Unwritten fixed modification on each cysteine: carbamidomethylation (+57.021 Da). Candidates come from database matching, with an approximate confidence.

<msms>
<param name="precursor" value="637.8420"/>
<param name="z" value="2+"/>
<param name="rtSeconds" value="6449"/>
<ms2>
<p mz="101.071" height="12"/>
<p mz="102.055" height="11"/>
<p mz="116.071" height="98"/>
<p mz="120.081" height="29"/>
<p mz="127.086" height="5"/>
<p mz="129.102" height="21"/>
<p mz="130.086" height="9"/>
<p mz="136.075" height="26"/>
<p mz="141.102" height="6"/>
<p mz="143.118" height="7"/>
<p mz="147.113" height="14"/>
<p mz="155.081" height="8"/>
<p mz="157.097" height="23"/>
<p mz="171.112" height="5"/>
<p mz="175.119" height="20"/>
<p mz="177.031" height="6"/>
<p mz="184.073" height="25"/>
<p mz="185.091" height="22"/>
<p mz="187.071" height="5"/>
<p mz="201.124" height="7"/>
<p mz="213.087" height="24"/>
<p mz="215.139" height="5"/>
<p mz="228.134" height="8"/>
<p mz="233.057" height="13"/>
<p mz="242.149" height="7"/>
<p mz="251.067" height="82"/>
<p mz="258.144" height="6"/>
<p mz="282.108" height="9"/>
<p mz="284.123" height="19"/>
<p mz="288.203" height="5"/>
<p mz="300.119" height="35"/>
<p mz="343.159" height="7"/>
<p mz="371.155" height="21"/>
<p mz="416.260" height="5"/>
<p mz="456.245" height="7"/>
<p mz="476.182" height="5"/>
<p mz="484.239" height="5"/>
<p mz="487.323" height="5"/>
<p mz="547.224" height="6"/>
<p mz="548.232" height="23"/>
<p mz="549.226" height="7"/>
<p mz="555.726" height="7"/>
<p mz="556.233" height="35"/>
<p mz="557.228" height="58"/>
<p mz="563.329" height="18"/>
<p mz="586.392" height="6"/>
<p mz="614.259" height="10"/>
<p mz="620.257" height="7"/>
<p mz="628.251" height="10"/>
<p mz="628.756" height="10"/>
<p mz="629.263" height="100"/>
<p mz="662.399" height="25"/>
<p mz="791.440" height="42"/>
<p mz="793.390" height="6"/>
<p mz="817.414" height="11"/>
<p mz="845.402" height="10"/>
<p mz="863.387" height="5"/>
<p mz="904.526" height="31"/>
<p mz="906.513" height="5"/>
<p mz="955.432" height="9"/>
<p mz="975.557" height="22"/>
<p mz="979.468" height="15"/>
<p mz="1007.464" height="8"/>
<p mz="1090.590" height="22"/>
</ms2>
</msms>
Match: SPDALEVFQIR
Estimated confidence: almost certain
Not ruled out: n/a
Calculated mass: 1273.6667 Da
Error: +2.2 ppm
Matched intensity: 34%
Bonds covered: 9 of 10
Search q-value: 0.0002
Measured neutral mass: 1273.669 Da
Residues the ladder does not order: S1-P2
What each peak is:
- y1, 175.119
- y2, 288.203
- y3, 416.260
- y4, 563.329
- y5, 662.399
- y6, 791.440
- y7, 904.526
- y8, 975.557
- y9, 1090.590
- b2, 185.091
- b3, 300.119
- b4, 371.155
- b5, 484.239
- b3-H2O, 282.108
- a2, 157.097
- a4, 343.159
- a5, 456.245
- internal PDA, 284.123
- immonium Q, 101.071
- immonium E, 102.055
- immonium F, 120.081

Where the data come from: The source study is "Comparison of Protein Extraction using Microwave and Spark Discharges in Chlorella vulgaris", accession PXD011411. Sampled organism(s): Chlorella vulgaris. Conditions of this sample: material: whole cells; treatment: spark discharge; extract: pellet; time: directly processed. Digested with trypsin. For these measurements the instrument was Q Exactive and fragmentation was done by HCD.